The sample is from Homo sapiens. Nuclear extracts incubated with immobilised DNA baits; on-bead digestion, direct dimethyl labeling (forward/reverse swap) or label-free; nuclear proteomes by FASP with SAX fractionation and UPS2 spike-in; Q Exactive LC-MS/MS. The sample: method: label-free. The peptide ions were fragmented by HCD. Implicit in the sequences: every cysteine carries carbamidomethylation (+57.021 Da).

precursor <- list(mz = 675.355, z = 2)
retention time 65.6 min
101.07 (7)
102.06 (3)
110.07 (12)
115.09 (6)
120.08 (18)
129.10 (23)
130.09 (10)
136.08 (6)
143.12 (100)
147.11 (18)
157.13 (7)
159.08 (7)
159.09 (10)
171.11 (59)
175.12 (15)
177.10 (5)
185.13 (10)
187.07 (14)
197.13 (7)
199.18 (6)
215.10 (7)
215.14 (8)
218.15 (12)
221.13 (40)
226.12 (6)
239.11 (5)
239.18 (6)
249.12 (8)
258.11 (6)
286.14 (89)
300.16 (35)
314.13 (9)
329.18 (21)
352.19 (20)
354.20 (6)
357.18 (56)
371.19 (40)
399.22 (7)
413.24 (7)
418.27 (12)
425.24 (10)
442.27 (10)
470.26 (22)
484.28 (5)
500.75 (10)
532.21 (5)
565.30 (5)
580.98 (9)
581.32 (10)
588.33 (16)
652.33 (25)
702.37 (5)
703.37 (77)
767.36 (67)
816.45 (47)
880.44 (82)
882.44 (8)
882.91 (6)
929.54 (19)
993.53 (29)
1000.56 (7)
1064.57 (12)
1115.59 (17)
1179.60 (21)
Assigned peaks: 147.11 (y1 +K); 218.15 (y2 +A); 418.27 (y4 +SL); 565.30 (y5 +M[Oxidation]); 652.33 (y6 +S); 767.36 (y7 +D); 880.44 (y8 +I); 993.53 (y9 +L); 1064.57 (y10 +A); 1179.60 (y11 +D); 171.11 (b2 +AV); 286.14 (b3 +D); 357.18 (b4 +A); 470.26 (b5 +L); 129.10 (y1-H2O); 130.09 (y1-NH3); 588.33 (y6-CH4SO); 816.45 (y8-CH4SO); 929.54 (y9-CH4SO); 1115.59 (y11-CH4SO); 143.12 (a2); 329.18 (a4); 442.27 (a5); 157.13 (int(AL-CO)); 159.08 (int(DA-CO)); 185.13 (int(AL)); 187.07 (int(DA)); 215.10 (int(VD)); 300.16 (int(DAL)); 399.22 (int(VDAL)); 413.24 (int(DALI))
Best match: AVDALIDSM[Oxidation]SLAK
Posterior probability: 0.99
Modifications: oxidation on M9 | Theoretical neutral mass: 1348.6908 Da | From protein: X-ray repair cross-complementing protein 5 (XRCC5, P13010) | Location: 453-465 | Taxon: Homo sapiens